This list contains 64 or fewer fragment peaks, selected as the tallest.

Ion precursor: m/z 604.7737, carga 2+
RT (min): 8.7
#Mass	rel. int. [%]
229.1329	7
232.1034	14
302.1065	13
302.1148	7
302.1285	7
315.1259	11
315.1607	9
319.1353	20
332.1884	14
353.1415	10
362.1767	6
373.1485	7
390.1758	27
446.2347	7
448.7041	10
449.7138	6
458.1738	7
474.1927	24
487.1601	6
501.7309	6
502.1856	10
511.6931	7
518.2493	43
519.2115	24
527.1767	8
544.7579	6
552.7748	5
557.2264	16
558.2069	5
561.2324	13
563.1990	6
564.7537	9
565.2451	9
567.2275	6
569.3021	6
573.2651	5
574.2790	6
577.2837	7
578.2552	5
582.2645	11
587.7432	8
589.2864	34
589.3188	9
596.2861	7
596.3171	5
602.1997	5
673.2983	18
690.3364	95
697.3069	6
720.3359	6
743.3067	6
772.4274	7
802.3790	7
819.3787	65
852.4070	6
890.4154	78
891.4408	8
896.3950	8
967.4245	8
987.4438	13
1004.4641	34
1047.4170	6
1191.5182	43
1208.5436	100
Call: [Carbamidomethyl]-FNAETAGENAK
Posterior probability: 0.75
Observed mass: 1207.533 Da
Interpreted peaks:
302.1148	b2-NH3
315.1259	internal NAE
315.1607	y3-NH3
319.1353	b2
332.1884	y3
362.1767	a3
373.1485	b3-NH3
390.1758	b3
502.1856	b4-NH3
518.2493	y5
519.2115	b4
589.2864	y6
673.2983	b6-H2O
690.3364	y7
819.3787	y8
890.4154	y9
987.4438	y10-NH3
1004.4641	y10
1208.5436	p

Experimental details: Peptides were produced with trypsin as the protease.